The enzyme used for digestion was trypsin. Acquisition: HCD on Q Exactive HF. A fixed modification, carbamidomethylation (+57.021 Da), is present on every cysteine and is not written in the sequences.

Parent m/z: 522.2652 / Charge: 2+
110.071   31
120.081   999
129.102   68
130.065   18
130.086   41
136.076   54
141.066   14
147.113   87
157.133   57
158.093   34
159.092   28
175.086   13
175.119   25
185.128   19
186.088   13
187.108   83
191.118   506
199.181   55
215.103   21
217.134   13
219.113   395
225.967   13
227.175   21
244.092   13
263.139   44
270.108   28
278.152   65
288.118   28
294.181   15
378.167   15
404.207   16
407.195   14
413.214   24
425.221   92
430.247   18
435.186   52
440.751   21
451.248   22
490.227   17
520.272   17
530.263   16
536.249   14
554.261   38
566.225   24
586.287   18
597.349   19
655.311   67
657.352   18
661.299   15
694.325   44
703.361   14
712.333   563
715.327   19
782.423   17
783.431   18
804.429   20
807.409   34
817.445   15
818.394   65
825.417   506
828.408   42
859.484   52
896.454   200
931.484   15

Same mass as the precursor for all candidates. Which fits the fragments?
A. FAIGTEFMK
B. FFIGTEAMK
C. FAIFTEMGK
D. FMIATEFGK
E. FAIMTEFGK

Candidate A, FAIGTEFMK.

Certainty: 0.99
Labelled peaks: imm(F) at 120.08, y1-18 at 129.10, y1-17 at 130.09, y1 at 147.11, int AI-28 at 157.13, int AI at 185.13, a2 at 191.12, b2 at 219.11, int GTE-18 at 270.11, y2 at 278.15, int GTE at 288.12, int TEF at 378.17, y7-18^2 at 404.21, y7^2 at 413.21, y3 at 425.22, int GTEF at 435.19, y4-18 at 536.25, y4 at 554.26, y5 at 655.31, y6-18 at 694.33, y6 at 712.33, y7-18 at 807.41, y7 at 825.42, y8 at 896.45